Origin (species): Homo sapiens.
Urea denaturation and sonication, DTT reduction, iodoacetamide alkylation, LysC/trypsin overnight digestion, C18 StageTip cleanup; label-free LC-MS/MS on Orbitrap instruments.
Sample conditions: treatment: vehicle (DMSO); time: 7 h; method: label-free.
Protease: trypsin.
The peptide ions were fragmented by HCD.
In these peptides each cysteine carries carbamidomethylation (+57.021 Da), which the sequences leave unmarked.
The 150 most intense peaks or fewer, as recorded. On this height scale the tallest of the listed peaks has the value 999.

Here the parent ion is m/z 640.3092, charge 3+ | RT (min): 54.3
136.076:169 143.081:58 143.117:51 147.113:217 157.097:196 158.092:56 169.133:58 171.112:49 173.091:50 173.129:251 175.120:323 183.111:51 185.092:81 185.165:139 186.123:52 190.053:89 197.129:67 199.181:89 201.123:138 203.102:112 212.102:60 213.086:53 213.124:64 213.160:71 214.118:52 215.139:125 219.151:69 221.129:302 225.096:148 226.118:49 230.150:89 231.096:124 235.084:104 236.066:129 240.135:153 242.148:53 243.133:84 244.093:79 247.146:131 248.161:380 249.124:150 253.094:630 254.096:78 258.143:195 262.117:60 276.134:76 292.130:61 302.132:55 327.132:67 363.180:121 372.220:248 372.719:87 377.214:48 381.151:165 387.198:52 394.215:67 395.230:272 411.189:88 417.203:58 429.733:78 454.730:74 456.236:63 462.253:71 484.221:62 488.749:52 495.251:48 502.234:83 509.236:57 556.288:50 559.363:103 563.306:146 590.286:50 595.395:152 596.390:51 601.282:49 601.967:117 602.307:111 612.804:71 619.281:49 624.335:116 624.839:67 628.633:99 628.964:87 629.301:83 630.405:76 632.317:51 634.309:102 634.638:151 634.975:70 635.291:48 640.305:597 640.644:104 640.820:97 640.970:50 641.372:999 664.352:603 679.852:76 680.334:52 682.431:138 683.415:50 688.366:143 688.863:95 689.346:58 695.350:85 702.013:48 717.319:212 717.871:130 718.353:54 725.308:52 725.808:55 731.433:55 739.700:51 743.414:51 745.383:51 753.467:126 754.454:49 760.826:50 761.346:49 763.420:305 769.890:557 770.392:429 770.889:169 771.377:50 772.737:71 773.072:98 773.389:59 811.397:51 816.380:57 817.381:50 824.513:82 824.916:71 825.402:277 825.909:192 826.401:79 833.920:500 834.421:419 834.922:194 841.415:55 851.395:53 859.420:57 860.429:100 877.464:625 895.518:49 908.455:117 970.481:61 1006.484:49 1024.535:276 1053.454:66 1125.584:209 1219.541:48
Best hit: DHQYQFLEDAVRNQR
Confidence in the match: 0.99
Elemental formula: C82H123N27O27
Explained intensity: 31%
Source protein: Transcription intermediary factor 1-beta (TRIM28, Q13263)
Protein positions: 239-253
Species: Homo sapiens
Ions assigned: 175.120 y1; 372.220 y6²⁺; 429.733 y7²⁺; 624.335 y10²⁺; 688.366 y11²⁺; 769.890 y12²⁺; 833.920 y13²⁺; 556.288 y13³⁺; 601.967 y14³⁺; 253.094 b2; 381.151 b3; 158.092 y1-NH3; 970.481 y8-NH3; 679.852 y11-NH3²⁺; 824.916 y13-H2O²⁺; 825.402 y13-NH3²⁺; 235.084 b2-H2O; 225.096 a2; 634.309 precursor-H2O³⁺; 634.638 precursor-NH3³⁺; 136.076 Imm-Y; 254.096 b2 M+1; 372.719 y6²⁺ M+1; 602.307 y14³⁺ M+1; 624.839 y10²⁺ M+1; 634.975 precursor-NH3³⁺ M+1; 688.863 y11²⁺ M+1; 770.392 y12²⁺ M+1; 770.889 y12²⁺ M+2; 825.909 y13-NH3²⁺ M+1; 834.421 y13²⁺ M+1; 834.922 y13²⁺ M+2